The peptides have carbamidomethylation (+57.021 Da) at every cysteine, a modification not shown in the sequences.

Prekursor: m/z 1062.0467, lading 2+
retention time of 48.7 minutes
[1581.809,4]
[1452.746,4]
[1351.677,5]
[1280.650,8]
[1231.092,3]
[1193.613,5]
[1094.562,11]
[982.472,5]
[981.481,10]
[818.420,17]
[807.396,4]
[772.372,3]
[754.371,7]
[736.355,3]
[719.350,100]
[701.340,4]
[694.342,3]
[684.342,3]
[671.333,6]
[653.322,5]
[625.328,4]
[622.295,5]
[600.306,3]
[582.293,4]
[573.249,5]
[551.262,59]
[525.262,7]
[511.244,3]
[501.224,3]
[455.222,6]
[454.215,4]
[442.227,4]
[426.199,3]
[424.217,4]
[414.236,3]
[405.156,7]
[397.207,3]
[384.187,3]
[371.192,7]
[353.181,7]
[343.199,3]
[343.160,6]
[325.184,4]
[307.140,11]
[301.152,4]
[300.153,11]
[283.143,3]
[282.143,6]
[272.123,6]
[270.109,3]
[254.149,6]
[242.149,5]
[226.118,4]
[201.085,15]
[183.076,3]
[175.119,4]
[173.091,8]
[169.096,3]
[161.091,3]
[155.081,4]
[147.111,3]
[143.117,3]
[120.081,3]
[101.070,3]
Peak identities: none made
What it could be: unidentified

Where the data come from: Proteolysis was carried out with trypsin. Source instrument: Q Exactive HF-X.